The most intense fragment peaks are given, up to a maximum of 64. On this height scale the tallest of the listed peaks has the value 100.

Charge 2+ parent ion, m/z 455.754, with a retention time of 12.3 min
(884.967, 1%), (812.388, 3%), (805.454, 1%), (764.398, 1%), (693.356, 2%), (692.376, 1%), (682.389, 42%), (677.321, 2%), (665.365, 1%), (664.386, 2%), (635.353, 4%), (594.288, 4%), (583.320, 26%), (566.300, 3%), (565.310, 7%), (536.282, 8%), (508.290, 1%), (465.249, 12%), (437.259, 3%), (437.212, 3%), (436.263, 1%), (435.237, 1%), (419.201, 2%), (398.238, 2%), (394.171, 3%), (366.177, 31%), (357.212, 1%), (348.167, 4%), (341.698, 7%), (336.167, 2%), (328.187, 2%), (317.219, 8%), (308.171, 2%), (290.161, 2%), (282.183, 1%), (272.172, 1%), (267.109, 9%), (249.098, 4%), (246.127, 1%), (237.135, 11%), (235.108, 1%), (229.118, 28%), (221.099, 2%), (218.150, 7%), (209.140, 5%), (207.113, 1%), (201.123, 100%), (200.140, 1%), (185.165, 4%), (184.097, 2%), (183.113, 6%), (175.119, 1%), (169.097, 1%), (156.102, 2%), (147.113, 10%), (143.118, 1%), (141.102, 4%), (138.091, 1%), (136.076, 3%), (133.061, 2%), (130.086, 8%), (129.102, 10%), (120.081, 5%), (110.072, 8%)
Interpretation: DLVEHVAK
Confidence in the match: 99%
Runners-up: -
Modified residues: none
Elemental formula: C40H67N11O13
Theoretical neutral mass: 909.4920 Da
Bond coverage: 6 of 7
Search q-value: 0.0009
Measured neutral mass: 909.493 Da
Specificity: one end was not made by the enzyme
Order taken from the database: E4-H5
Peak assignments:
(884.967, 1%) ?, (812.388, 3%) ?, (805.454, 1%) ?, (764.398, 1%) b7, (693.356, 2%) b6, (692.376, 1%) ?, (682.389, 42%) y6, (677.321, 2%) ?, (665.365, 1%) y6-NH3, (664.386, 2%) ?, (635.353, 4%) ?, (594.288, 4%) b5, (583.320, 26%) y5, (566.300, 3%) ?, (565.310, 7%) y5-H2O, (536.282, 8%) ?, (508.290, 1%) ?, (465.249, 12%) internal-VEHV, (437.259, 3%) ?, (437.212, 3%) internal-EHVA, (436.263, 1%) y4-H2O, (435.237, 1%) ?, (419.201, 2%) ?, (398.238, 2%) y7²⁺, (394.171, 3%) ?, (366.177, 31%) internal-VEH, (357.212, 1%) ?, (348.167, 4%) internal-VEH-H2O, (341.698, 7%) y6²⁺, (336.167, 2%) ?, (328.187, 2%) b3, (317.219, 8%) y3, (308.171, 2%) internal-HVA, (290.161, 2%) ?, (282.183, 1%) ?, (272.172, 1%) ?, (267.109, 9%) internal-EH, (249.098, 4%) internal-EH-H2O, (246.127, 1%) ?, (237.135, 11%) internal-HV, (235.108, 1%) ?, (229.118, 28%) b2, (221.099, 2%) ?, (218.150, 7%) y2, (209.140, 5%) internal-HV-CO, (207.113, 1%) ?, (201.123, 100%) a2, (200.140, 1%) y2-H2O, (185.165, 4%) ?, (184.097, 2%) ?, (183.113, 6%) ?, (175.119, 1%) ?, (169.097, 1%) ?, (156.102, 2%) ?, (147.113, 10%) y1, (143.118, 1%) ?, (141.102, 4%) ?, (138.091, 1%) ?, (136.076, 3%) ?, (133.061, 2%) ?, (130.086, 8%) y1-NH3, (129.102, 10%) y1-H2O, (120.081, 5%) ?, (110.072, 8%) imm(H)

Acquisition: Source organism: Saccharomyces cerevisiae. Protein cleavage by trypsin. Instrument: Q Exactive HF; fragmentation: HCD.